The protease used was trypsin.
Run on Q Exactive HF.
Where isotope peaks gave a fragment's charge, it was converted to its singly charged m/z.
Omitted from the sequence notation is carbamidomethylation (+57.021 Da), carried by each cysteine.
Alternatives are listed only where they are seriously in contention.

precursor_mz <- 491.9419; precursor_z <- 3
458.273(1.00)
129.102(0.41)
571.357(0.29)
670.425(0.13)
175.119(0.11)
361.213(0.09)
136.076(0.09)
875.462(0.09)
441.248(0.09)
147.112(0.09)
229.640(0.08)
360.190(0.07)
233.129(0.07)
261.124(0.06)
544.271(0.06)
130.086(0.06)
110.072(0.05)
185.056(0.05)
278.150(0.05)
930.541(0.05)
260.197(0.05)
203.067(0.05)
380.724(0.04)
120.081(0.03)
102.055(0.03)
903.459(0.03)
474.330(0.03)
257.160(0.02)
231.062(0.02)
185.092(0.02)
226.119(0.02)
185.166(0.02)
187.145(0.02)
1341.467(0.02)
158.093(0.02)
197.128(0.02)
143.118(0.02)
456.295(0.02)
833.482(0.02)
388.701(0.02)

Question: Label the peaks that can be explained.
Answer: 136.076 = imm(Y), 158.093 = y1-NH3, 175.119 = y1, 185.092 = internal-PS, 203.067 = a2, 229.640 = y4++, 231.062 = b2, 233.129 = internal-PY-CO, 257.160 = y2-NH3, 261.124 = internal-PY, 360.190 = internal-PYV, 441.248 = y4-NH3, 458.273 = y4, 544.271 = b5, 571.357 = y5, 670.425 = y6, 833.482 = y7, 875.462 = a8, 903.459 = b8, 930.541 = y8

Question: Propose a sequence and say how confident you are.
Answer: DDKGKPYVLPSVR, probability 99%

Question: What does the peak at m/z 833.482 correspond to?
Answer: m/z 833.482 represents y7, namely the last 7 residues (YVLPSVR), charge 1+.